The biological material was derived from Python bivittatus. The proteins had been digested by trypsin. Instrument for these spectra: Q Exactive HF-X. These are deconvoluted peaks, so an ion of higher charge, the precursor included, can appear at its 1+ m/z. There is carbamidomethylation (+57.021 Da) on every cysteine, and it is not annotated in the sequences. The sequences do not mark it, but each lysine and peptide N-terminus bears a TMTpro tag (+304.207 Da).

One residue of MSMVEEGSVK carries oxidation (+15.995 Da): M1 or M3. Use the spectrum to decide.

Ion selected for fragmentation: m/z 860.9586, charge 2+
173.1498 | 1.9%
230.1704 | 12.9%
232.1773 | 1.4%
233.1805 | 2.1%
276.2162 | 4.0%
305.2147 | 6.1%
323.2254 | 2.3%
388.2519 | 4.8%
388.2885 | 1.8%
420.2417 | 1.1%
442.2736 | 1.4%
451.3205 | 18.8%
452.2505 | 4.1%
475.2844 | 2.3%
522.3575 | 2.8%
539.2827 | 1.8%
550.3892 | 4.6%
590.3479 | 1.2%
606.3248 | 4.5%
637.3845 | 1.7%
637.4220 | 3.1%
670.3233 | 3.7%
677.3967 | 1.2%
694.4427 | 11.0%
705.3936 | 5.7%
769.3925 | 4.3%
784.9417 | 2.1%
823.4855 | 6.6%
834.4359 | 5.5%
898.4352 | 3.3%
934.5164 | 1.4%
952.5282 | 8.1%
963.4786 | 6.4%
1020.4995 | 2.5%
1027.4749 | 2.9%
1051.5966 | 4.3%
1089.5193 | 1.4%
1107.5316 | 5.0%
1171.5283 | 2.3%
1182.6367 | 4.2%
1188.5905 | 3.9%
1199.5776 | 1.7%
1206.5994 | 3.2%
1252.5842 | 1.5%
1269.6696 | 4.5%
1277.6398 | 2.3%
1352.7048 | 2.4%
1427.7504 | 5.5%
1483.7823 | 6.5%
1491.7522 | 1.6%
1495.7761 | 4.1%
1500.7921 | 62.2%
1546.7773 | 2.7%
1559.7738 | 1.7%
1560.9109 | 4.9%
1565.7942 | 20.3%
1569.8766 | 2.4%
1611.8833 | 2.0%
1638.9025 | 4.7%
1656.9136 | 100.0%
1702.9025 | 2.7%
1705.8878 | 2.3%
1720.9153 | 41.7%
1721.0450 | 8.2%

b1 at 452.2505, y8 at 1182.6367 and y9 at 1269.6696: consistent with M1, not with M3. The site is M1: M(ox)SMVEEGSVK.

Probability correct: 99%
Peaks accounted for:
| m/z | ion |
|---|---|
| 451.3205 | y1 |
| 550.3892 | y2 |
| 637.4220 | y3 |
| 694.4427 | y4 |
| 823.4855 | y5 |
| 952.5282 | y6 |
| 1051.5966 | y7 |
| 1182.6367 | y8 |
| 1269.6696 | y9 |
| 452.2505 | b1 |
| 539.2827 | b2 |
| 670.3233 | b3 |
| 769.3925 | b4 |
| 898.4352 | b5 |
| 1027.4749 | b6 |
| 1171.5283 | b8 |
| 934.5164 | y6-H2O |
| 475.2844 | b2-CH4SO |
| 606.3248 | b3-CH4SO |
| 705.3936 | b4-CH4SO |
| 834.4359 | b5-CH4SO |
| 963.4786 | b6-CH4SO |
| 1020.4995 | b7-CH4SO |
| 1107.5316 | b8-CH4SO |
| 1206.5994 | b9-CH4SO |
| 1252.5842 | b9-H2O |
| 1720.9153 | p |
| 305.2147 | intact tag |